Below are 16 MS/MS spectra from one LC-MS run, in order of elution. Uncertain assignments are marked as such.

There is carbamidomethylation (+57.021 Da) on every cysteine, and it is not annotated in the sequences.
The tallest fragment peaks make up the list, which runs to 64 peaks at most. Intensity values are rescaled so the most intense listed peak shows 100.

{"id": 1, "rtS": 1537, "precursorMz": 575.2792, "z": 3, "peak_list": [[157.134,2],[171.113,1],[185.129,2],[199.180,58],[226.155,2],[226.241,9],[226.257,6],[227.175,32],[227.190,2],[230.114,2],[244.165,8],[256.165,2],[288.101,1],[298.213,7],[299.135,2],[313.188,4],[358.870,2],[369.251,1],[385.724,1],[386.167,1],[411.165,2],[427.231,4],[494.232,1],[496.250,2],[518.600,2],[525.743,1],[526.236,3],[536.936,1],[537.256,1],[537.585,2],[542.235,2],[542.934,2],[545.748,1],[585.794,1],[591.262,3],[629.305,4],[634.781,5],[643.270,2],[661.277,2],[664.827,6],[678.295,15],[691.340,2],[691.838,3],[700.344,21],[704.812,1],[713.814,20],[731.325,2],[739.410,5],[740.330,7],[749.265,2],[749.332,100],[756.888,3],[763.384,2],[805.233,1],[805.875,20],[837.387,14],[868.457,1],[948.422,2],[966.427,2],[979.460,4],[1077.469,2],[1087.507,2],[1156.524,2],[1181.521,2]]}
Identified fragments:
157.134  LA-CO internal
185.129  LA internal
199.180  a2
226.155  y2-H2O
227.175  b2
230.114  AAS internal
244.165  y2
256.165  LAA internal
298.213  b3
299.135  PSN internal
313.188  y3-H3PO4
369.251  b4
411.165  y3
427.231  PSNK internal
537.585  y15^3+
585.794  y11-H3PO4^2+
591.262  y10^2+
629.305  y12-H3PO4^2+
634.781  y11^2+
664.827  y13-H3PO4^2+
678.295  y12^2+
700.344  y14-H3PO4^2+
704.812  y13-H2O^2+
713.814  y13^2+
739.410  y7-H3PO4
740.330  y6
749.332  y14^2+
756.888  y15-H3PO4^2+
805.875  y15^2+
837.387  y7
868.457  y8-H3PO4
948.422  y8-H2O
966.427  y8
1077.469  y9-NH3
1181.521  y10
Putative peptide: ILAASSSQEPSNKS(+79.97)PK
Match probability: 0.98

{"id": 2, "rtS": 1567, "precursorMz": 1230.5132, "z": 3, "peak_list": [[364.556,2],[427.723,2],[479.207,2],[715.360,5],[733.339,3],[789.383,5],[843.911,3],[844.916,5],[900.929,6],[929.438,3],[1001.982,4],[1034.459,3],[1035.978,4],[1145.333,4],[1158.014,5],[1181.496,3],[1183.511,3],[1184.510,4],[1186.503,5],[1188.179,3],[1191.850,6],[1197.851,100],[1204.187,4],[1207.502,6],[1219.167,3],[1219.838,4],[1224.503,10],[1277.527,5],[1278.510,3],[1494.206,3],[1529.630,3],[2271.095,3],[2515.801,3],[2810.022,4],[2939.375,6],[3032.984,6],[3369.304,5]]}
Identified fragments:
715.360  b15^2+
789.383  y8
843.911  b17^2+
900.929  b18^2+
929.438  b19^2+
1035.978  b22-H3PO4^2+
1158.014  b24-H3PO4^2+
1197.851  precursor-H3PO4^3+
1224.503  precursor-H2O^3+
1277.527  y12
Putative peptide: RRPAASGASSSTSNVQENGSGS(+79.97)EDEDEDEAGGTQAR
Match probability: 0.40
Runners-up: RRPAASGASSSTSNVQENGS(+79.97)GSEDEDEDEAGGTQAR (0.15)
Positional isomers that this scan does not fully resolve.

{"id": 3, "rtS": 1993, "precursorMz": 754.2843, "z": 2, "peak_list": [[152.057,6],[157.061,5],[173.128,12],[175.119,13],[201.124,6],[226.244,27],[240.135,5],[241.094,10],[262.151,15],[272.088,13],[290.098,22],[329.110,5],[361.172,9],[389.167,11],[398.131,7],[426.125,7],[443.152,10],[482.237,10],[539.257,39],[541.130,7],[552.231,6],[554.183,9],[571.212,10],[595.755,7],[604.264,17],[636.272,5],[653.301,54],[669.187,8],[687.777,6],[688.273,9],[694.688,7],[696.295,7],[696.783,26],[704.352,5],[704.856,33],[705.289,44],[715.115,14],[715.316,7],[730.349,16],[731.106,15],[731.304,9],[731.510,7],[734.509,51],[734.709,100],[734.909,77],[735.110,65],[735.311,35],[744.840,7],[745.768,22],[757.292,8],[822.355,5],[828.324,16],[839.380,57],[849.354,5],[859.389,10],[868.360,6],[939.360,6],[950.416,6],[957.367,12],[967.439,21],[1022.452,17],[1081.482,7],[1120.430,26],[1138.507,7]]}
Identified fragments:
175.119  y1
262.151  y2
272.088  b3-H3PO4
329.110  b4-H3PO4
443.152  b5-H3PO4
482.237  y4
539.257  y5
541.130  b5
571.212  b6-H3PO4
604.264  y11-H3PO4^2+
636.272  y6-NH3
653.301  y6
669.187  b6
705.289  precursor-H3PO4^2+
745.768  precursor-NH3^2+
757.292  b7-H3PO4
822.355  y7-NH3
839.380  y7
950.416  y8-NH3
967.439  y8
1081.482  y9
1138.507  y10
Putative peptide: SDS(+79.97)GNQWNGGYSR
Match probability: 0.85
Runners-up: S(+79.97)DSGNQWNGGYSR (0.15)
Positional isomers that this scan does not fully resolve.

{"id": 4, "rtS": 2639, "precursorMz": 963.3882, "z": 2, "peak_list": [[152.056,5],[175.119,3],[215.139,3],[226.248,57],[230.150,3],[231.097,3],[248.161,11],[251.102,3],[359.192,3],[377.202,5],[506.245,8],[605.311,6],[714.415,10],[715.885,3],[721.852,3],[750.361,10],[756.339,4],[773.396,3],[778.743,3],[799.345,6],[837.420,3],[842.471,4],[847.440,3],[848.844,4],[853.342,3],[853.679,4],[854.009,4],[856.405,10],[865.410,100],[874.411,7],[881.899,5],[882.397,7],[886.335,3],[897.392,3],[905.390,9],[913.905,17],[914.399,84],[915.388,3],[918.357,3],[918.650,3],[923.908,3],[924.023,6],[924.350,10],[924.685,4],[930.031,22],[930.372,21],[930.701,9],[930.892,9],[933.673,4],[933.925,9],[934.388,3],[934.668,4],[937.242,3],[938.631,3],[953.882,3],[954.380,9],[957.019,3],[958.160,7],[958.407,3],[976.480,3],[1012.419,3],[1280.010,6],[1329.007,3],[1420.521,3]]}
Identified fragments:
230.150  y2-H2O
231.097  b2
248.161  y2
359.192  y3-H2O
377.202  y3
506.245  y4
605.311  y5
799.345  y14-H3PO4^2+
847.440  y7
914.399  precursor-H3PO4^2+
954.380  precursor-H2O^2+
976.480  y8
1420.521  b12
Putative peptide: TEGT(+79.97)S(+79.97)GEKEEIVEETK
Match probability: 0.80
Runners-up: T(+79.97)EGTS(+79.97)GEKEEIVEETK (0.05)
Positional isomers that this scan does not fully resolve.

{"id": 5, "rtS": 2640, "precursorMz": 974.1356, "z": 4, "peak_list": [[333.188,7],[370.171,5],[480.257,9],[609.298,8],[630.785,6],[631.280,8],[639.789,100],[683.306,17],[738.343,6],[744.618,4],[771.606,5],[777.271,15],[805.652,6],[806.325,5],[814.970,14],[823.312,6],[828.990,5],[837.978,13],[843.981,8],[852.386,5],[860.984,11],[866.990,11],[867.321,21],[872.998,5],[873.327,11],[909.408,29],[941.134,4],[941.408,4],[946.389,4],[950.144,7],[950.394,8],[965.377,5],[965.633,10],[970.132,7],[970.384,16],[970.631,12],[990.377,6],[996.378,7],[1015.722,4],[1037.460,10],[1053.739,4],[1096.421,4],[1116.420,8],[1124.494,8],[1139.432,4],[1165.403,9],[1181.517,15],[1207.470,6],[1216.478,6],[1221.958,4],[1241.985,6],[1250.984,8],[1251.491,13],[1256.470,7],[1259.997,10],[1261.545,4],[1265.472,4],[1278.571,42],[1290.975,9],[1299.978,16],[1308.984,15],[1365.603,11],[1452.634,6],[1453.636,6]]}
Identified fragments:
333.188  y3
370.171  PGSQ internal
480.257  y4
609.298  y5
630.785  y12-H2O^2+
631.280  y12-NH3^2+
639.789  y12^2+
683.306  y13^2+
738.343  y6
852.386  y7
909.408  y8
1037.460  y9
1124.494  y10
1181.517  y11
1256.470  b23-NH3^2+
1261.545  y12-NH3
1278.571  y12
1299.978  b24-NH3^2+
1365.603  y13
1452.634  y14
1453.636  y14 isotope
Putative peptide: GFNGHGHDEHGSQDERDS(+79.97)DGNLSSPGSQGNEEFGTR
Match probability: 0.45
Runners-up: GFNGHGHDEHGS(+79.97)QDERDSDGNLSSPGSQGNEEFGTR (0.45)
Positional isomers that this scan does not fully resolve.

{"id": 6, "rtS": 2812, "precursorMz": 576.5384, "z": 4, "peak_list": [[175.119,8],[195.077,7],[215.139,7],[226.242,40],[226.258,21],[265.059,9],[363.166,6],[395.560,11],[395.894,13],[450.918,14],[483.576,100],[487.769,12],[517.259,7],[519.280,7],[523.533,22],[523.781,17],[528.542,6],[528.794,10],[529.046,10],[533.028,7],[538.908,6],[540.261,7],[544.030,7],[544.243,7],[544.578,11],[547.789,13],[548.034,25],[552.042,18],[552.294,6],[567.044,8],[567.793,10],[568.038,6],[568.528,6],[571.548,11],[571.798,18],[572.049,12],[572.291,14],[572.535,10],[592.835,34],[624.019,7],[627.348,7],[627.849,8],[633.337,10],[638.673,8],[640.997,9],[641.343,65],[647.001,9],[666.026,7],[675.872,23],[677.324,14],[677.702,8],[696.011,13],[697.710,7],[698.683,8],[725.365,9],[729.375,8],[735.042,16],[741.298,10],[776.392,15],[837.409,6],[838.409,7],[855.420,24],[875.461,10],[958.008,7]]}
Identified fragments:
175.119  y1
195.077  b2-NH3
395.560  y10^3+
395.894  y10^3+ isotope
483.576  y12^3+
487.769  y8^2+
517.259  y13^3+
540.261  y4
552.042  precursor-H3PO4^4+
552.294  precursor-H3PO4^4+ isotope
592.835  y10^2+
627.348  y11-H3PO4^2+
627.849  y11-H3PO4^2+ isotope
675.872  y12-H3PO4^2+
677.324  y5
776.392  y6
837.409  b8-H2O
838.409  b8-H2O isotope
855.420  b8
875.461  y7
Putative peptide: NPGKVEETPS(+79.97)PIVVVHNHNR
Match probability: 0.99

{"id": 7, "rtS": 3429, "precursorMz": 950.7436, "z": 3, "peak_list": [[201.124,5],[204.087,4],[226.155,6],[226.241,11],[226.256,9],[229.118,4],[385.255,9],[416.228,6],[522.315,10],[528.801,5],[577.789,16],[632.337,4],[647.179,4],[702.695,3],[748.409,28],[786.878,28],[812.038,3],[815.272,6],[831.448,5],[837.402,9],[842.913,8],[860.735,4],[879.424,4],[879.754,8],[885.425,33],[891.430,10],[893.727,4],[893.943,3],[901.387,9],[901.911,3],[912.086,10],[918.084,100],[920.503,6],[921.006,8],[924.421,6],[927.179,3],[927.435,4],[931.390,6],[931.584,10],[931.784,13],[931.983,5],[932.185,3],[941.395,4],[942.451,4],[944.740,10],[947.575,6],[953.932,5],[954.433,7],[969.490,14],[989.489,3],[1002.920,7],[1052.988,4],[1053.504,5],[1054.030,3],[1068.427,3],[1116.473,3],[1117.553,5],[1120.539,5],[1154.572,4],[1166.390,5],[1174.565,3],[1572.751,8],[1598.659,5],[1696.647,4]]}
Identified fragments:
226.155  PK internal
385.255  y3
416.228  y7-H3PO4^2+
522.315  y4
528.801  y9-H3PO4^2+
577.789  y9^2+
647.179  b6
748.409  y6
815.272  b8-H3PO4
831.448  y7-H3PO4
842.913  y14^2+
918.084  precursor-H3PO4^3+
920.503  y16-H3PO4^2+
921.006  y16-H3PO4^2+ isotope
944.740  precursor-H2O^3+
969.490  y16^2+
1002.920  b18-H3PO4^2+
1052.988  y17^2+
1068.427  b10-H3PO4
1154.572  y9
1166.390  b10
1598.659  b15-H3PO4
1696.647  b15
Putative peptide: GDEDDDVS(+79.97)PRPFGTQPKT(+79.97)PEHPLR
Match probability: 0.90
Likely interfering peptide: DITPDDKQELDESLQR, charge 2, m/z 951.46; its peaks: b2 229.118, y5 632.337, y8 989.489, y9 1117.553, y13 1572.751

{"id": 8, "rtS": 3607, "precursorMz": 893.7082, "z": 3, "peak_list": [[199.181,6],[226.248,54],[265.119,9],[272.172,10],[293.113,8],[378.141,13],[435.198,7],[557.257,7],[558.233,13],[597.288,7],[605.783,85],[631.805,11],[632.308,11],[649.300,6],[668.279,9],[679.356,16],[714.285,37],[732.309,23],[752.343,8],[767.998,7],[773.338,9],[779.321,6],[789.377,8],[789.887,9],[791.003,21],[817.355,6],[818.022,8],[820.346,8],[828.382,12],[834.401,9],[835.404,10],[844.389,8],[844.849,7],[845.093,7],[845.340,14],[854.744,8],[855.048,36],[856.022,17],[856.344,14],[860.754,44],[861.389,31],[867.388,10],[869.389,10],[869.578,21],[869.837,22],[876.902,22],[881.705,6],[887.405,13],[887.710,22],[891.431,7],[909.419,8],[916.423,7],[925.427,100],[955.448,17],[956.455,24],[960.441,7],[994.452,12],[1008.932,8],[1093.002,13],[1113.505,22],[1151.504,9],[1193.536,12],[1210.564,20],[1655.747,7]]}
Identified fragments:
378.141  b3
435.198  y8^2+
557.257  y10^2+
558.233  b5-H2O
605.783  y11^2+
649.300  y12^2+
767.998  y22^3+
828.382  y16^2+
869.389  y8
876.902  y17^2+
887.710  precursor-H2O^3+
916.423  y18-H2O^2+
925.427  y18^2+
1008.932  y19^2+
1113.505  y10
1151.504  y22^2+
1193.536  y11-NH3
1210.564  y11
1655.747  y16
Putative peptide: IPS(+79.97)PTSS(+79.97)PPPSSSSPPFHGSNSPDR
Match probability: 0.80

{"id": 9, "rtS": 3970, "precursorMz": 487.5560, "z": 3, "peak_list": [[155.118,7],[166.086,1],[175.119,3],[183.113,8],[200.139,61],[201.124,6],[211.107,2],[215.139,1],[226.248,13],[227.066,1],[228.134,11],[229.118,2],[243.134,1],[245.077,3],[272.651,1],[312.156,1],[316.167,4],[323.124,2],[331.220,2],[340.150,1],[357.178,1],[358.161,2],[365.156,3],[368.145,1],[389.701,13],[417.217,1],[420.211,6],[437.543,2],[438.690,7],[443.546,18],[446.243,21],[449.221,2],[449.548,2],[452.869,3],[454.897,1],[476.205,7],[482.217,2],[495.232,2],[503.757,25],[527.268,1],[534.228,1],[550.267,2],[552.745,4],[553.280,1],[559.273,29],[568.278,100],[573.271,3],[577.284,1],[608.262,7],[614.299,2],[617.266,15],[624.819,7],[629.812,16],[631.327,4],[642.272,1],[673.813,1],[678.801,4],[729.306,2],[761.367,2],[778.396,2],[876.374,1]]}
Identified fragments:
175.119  y1
200.139  a2
201.124  DI-CO internal
211.107  b2-NH3
215.139  IE-CO internal
227.066  ED-H2O internal
228.134  b2
229.118  DI internal
243.134  IE internal
245.077  ED internal
272.651  y5-H3PO4^2+
316.167  y6-H3PO4^2+
331.220  y2
340.150  b3-NH3
357.178  b3
358.161  IED internal
365.156  y6^2+
389.701  y7-H3PO4^2+
438.690  y7^2+
446.243  y8-H3PO4^2+
454.897  precursor-H3PO4^3+
495.232  y8^2+
503.757  y9-H3PO4^2+
552.745  y9^2+
568.278  y10-H3PO4^2+
608.262  y10-H2O^2+
617.266  y10^2+
624.819  y11-H3PO4^2+
631.327  y6-H3PO4
642.272  y5
673.813  y11^2+
729.306  y6
778.396  y7-H3PO4
876.374  y7
Putative peptide: NIEDIFSS(+79.97)GSRR
Match probability: 0.55
Runners-up: NIEDIFSSGS(+79.97)RR (0.40)
Positional isomers that this scan does not fully resolve.

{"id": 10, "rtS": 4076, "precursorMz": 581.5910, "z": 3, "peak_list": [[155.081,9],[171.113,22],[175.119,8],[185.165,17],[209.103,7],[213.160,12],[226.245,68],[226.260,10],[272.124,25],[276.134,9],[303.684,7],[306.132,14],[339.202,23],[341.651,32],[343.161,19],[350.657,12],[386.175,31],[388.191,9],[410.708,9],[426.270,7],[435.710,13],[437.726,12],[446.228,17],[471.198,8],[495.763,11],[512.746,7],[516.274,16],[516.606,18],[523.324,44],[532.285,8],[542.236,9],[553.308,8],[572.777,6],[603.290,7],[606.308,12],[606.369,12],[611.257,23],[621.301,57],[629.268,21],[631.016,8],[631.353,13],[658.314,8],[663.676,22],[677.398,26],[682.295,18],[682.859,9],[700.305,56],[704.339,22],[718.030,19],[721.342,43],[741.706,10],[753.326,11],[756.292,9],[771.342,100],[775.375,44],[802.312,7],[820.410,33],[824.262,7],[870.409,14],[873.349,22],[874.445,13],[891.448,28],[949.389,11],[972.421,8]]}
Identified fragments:
171.113  AV internal
209.103  b2
306.132  b6-H2O^2+
341.651  b7-H2O^2+
350.657  b7^2+
386.175  b8^2+
388.191  y7-H3PO4^2+
426.270  y4-H3PO4
435.710  b9^2+
437.726  y8-H3PO4^2+
471.198  b4
512.746  b11-H3PO4^2+
523.324  y5-H3PO4
542.236  b5
603.290  y5-H2O
611.257  b6-H2O
621.301  y5
629.268  b6
682.295  b7-H2O
700.305  b7
704.339  y6-H3PO4
753.326  b8-H2O
771.342  b8
775.375  y7-H3PO4
802.312  y6
870.409  b9
873.349  y7
874.445  y8-H3PO4
972.421  y8
Putative peptide: HADFASAAVAT(+79.97)PPIS(+79.97)K
Match probability: 0.99

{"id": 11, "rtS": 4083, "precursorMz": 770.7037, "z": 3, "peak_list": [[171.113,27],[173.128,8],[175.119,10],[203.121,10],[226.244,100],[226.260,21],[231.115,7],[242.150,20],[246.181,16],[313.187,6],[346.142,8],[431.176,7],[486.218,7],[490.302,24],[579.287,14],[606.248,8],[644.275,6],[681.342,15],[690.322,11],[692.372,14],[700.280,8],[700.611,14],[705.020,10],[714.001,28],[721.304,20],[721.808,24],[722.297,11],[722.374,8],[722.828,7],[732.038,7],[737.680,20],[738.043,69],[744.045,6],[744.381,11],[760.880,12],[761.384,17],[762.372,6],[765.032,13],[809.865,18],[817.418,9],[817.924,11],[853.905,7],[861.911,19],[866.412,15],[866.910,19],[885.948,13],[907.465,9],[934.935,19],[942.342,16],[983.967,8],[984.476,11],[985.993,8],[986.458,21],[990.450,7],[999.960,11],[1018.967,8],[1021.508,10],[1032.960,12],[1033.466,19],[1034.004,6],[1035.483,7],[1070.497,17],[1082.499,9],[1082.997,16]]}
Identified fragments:
171.113  b2
242.150  b3
246.181  y2
313.187  b4
490.302  y4
579.287  b6
690.322  y17^3+
692.372  b7
714.001  y18^3+
737.680  y19^3+
738.043  precursor-H3PO4^3+
760.880  y13-H3PO4^2+
761.384  y13-H3PO4^2+ isotope
765.032  precursor-NH3^3+
809.865  y13^2+
817.418  y14-H3PO4^2+
817.924  y14-H3PO4^2+ isotope
861.911  b16-H3PO4^2+
866.412  y14^2+
866.910  y14^2+ isotope
885.948  y15-H3PO4^2+
907.465  b9
934.935  y15^2+
983.967  b18-H3PO4^2+
984.476  b18-H3PO4^2+ isotope
985.993  y17-H3PO4^2+
990.450  y16-H2O^2+
1021.508  y18-H3PO4^2+
1032.960  b18^2+
1033.466  b18^2+ isotope
1070.497  y18^2+
1082.499  b19^2+
1082.997  b19^2+ isotope
Putative peptide: VAAAEHISQFNEEARS(+79.97)PFVK
Match probability: 0.98

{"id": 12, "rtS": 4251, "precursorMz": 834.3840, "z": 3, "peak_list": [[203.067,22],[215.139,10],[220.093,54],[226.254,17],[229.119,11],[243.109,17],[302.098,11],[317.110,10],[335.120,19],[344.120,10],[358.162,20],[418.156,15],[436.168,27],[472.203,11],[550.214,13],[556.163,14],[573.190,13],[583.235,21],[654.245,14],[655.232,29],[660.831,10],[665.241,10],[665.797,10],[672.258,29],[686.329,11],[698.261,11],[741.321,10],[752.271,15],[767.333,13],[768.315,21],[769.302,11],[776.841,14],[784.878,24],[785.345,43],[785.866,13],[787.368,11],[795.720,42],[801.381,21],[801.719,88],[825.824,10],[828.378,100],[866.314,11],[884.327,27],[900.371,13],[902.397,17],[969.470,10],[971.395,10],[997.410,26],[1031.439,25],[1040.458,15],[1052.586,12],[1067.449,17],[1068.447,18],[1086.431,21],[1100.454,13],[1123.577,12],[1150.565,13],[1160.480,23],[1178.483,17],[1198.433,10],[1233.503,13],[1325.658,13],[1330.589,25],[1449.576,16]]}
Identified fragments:
215.139  a2
665.797  y12^2+
787.368  y7
801.719  precursor-H3PO4^3+
828.378  precursor-H2O^3+
902.397  y8
1031.439  y9
1040.458  b9-H2O
1160.480  y10
1330.589  y12
Putative peptide: ELS(+79.97)LNHGQVIGLEEDTSSNHNK
Match probability: 0.90
Likely interfering peptide: GGDNGGDVIDADFTDSN, charge 2, m/z 834.84; its peaks: y2 220.093, y3 335.120, b4 344.120, y4 436.168, b7 573.190, y5 583.235, b8 672.258, y6 698.261, y7 769.302, b9 785.345, y8 884.327, b10 900.371, y9 997.410, b12 1086.431, b13 1233.503, b15 1449.576

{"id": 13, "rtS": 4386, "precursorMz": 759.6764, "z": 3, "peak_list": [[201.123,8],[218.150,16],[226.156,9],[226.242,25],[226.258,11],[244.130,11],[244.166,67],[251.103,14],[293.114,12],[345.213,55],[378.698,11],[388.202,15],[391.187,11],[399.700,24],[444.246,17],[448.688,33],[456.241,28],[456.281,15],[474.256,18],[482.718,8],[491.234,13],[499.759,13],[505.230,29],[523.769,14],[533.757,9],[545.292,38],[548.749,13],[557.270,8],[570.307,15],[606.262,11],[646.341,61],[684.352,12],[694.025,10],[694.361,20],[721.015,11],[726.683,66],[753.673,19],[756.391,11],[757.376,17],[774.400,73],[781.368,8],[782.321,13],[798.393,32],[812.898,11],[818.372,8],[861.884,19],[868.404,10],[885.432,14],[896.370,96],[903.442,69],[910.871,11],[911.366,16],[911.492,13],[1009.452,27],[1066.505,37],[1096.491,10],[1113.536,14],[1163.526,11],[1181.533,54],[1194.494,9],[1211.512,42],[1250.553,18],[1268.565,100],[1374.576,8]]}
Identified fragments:
201.123  LS internal
226.156  y2-H2O
244.166  y2
293.114  YE internal
345.213  y3
378.698  y7-H2O^2+
388.202  b3
399.700  b7-H3PO4^2+
448.688  b7^2+
456.241  y4-H2O
474.256  y4
499.759  b9-H3PO4^2+
505.230  b8^2+
533.757  y9^2+
545.292  y5
548.749  b9^2+
557.270  b10-H3PO4^2+
570.307  b5-H3PO4
606.262  b10^2+
646.341  y6
684.352  b6-H3PO4
753.673  precursor-H2O^3+
756.391  y7-H2O
757.376  y7-NH3
774.400  y7
782.321  b6
798.393  b7-H3PO4
885.432  y8-H2O
896.370  b7
903.442  y8
1009.452  b8
1066.505  y9
1096.491  b9
1113.536  b10-H3PO4
1163.526  y10-H2O
1181.533  y10
1194.494  b10-NH3
1211.512  b10
1250.553  y11-H2O
1268.565  y11
1374.576  b11
Putative peptide: KCVS(+79.97)LNNLSDYEQTAETPK
Match probability: 0.99

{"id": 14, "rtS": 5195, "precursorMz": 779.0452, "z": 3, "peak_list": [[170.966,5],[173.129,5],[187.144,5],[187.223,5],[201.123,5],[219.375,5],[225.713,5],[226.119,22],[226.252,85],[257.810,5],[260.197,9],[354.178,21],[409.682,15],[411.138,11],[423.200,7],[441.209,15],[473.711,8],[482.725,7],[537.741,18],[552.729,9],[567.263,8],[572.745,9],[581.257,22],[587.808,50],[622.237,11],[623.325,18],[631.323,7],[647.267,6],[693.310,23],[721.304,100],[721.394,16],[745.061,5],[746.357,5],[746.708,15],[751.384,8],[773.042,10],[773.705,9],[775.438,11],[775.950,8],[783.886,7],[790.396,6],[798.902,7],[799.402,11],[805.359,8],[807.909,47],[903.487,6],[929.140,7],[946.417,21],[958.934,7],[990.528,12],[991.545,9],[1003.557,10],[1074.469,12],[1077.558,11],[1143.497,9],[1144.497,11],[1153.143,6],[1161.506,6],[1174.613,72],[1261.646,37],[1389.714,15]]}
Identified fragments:
173.129  SI-CO internal
187.144  y3^2+
201.123  SI internal
226.119  PQ internal
260.197  y2
354.178  PQQ internal
409.682  b8^2+
411.138  b3
441.209  PQQS internal
473.711  b9^2+
537.741  b10^2+
572.745  b11-NH3^2+
581.257  b11^2+
587.808  y10^2+
622.237  b6
623.325  b7-H3PO4
631.323  y11^2+
693.310  a7
721.304  b7
773.042  precursor-H2O^3+
775.438  y6
798.902  y14-H2O^2+
799.402  y14-NH3^2+
807.909  y14^2+
903.487  y7
946.417  b9
990.528  y8
1074.469  b10
1077.558  y9
1143.497  b11-H2O
1144.497  b11-H2O isotope
1161.506  b11
1174.613  y10
1261.646  y11
1389.714  y12
Putative peptide: SRS(+79.97)PGGVPQQSPSSQWESILK
Match probability: 0.85
Runners-up: S(+79.97)RSPGGVPQQSPSSQWESILK (0.10)
Positional isomers that this scan does not fully resolve.

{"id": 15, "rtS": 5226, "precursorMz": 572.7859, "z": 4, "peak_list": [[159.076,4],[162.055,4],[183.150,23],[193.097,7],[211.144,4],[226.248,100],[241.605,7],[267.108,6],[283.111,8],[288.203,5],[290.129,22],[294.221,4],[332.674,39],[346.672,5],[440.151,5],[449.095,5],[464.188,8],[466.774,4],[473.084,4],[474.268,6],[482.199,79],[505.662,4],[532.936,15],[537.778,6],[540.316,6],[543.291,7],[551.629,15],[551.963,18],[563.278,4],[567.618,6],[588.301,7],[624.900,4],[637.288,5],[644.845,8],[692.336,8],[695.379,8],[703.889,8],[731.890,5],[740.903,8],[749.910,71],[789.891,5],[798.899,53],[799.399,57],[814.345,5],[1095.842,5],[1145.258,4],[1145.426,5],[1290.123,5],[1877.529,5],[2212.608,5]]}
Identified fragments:
183.150  PI-CO internal
211.144  PI internal
241.605  b4^2+
267.108  b2
288.203  y2
290.129  b5^2+
346.672  b6^2+
464.188  b4-H2O
474.268  y4
482.199  b4
532.936  y14^3+
537.778  y10-H3PO4^2+
543.291  y5-H3PO4
588.301  y11-H3PO4^2+
637.288  y11^2+
644.845  y12-H3PO4^2+
692.336  b6
749.910  y14-H3PO4^2+
789.891  y14-H2O^2+
798.899  y14^2+
799.399  y14^2+ isotope
Putative peptide: HESQPIPLLTHGHTVS(+79.97)GEIR
Match probability: 0.85
Runners-up: HESQPIPLLTHGHT(+79.97)VSGEIR (0.10)
Positional isomers that this scan does not fully resolve.

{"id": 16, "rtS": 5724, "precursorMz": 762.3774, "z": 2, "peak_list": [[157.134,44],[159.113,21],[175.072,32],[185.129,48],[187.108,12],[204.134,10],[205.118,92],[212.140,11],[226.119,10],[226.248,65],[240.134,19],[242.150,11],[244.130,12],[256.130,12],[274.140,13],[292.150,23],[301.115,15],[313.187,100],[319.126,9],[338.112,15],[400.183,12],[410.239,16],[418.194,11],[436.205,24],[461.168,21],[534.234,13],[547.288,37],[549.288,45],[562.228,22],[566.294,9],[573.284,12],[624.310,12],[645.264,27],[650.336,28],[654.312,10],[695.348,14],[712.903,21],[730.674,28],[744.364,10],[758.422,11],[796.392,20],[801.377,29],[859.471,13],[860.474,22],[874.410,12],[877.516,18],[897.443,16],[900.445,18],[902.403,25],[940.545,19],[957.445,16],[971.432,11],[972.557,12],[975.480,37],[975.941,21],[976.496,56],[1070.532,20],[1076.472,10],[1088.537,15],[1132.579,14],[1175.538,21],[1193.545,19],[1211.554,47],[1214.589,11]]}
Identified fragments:
157.134  a2
175.072  SS internal
185.129  b2
187.108  y2-H2O
205.118  y2
226.119  QP internal
242.150  LQ internal
274.140  y3-H2O
292.150  y3
313.187  b3
319.126  GSSS internal
410.239  b4
418.194  y5-H2O
436.205  y5
549.288  y6
562.228  PSS(+79.97)PL internal
566.294  b6-H3PO4
650.336  y7
860.474  y9
874.410  b8
957.445  b9-H2O
1070.532  b10-H2O
1088.537  b10
1193.545  y12-H2O
1211.554  y12
1214.589  b12-H2O
Putative peptide: ALQPSS(+79.97)PLTLGSSSV
Match probability: 0.80
Runners-up: ALQPS(+79.97)SPLTLGSSSV (0.10)
Positional isomers that this scan does not fully resolve.

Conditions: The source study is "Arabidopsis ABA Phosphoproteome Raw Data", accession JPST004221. The sample was taken from Arabidopsis thaliana. Recorded for this sample: strain: Col-0; genotype: wild type; material: root; treatment: abscisic acid (ABA); dose: 50 µM; time: 0 min; extract: phosphopeptide enrichment (HAMMOC). Protease: trypsin. Acquired on Q Exactive with HCD.